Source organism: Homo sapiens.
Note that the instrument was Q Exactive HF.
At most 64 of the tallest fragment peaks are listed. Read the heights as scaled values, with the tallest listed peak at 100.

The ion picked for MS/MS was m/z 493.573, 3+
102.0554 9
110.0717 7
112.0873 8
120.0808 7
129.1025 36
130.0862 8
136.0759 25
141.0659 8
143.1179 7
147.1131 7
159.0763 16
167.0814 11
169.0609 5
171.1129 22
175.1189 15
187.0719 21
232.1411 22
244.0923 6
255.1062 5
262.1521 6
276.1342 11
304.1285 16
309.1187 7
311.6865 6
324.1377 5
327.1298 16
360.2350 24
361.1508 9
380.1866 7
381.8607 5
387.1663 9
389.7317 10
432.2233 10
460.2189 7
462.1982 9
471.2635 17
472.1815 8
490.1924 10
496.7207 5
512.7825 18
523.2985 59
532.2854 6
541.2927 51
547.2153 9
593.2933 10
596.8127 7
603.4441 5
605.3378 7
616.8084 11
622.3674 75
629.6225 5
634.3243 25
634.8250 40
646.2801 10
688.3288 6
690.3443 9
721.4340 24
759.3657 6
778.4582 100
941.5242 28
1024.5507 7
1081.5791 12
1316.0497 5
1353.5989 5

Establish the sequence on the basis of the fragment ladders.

A neutral mass of 1477.697 Da follows from the precursor at m/z 493.573 with charge 3+.

Start at 19.018 (water plus a proton) and follow the y series from the C-terminus:
y1 175.1189: +156.1011 = R
y2 232.1411: +57.0222 = G
y3 360.2350: +128.0939 = K
y4 523.2985: +163.0635 = Y
y5 622.3674: +99.0689 = V
y6 721.4340: +99.0666 = V
y7 778.4582: +57.0242 = G
y8 941.5242: +163.0660 = Y
The gap from the last y ion to the whole peptide (MH+) is 537.18, which corresponds to a gap, not read here

Together the steps give <gap 537.18>YGVVYKGR, with each open stretch written as its mass.

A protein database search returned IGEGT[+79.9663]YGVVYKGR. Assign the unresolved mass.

The gap of 537.18 is IGEGT[+79.9663], calculated 537.184.
Whole peptide: calculated 1477.697 Da, measured 1477.697.

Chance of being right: 0.99
Interpreted peaks: imm E 102.0554 | imm R-NH3 112.0873 | imm Y 136.0759 | a2 143.1179 | internal GE-CO 159.0763 | internal GE-H2O 169.0609 | b2 171.1129 | y1 175.1189 | internal GE 187.0719 | y2 232.1411 | internal GEG 244.0923 | y4++ 262.1521 | y5++ 311.6865 | y3 360.2350 | y7++ 389.7317 | y8++ 471.2635 | y9-H3PO4++ 512.7825 | y4 523.2985 | y10-H3PO4++ 541.2927 | y5-NH3 605.3378 | y5 622.3674 | y12-H3PO4++ 634.3243 | y12-H3PO4++ isotope 634.8250 | y6 721.4340 | b8-H3PO4 759.3657 | y7 778.4582 | y8 941.5242 | y9-H3PO4 1024.5507 | y10-H3PO4 1081.5791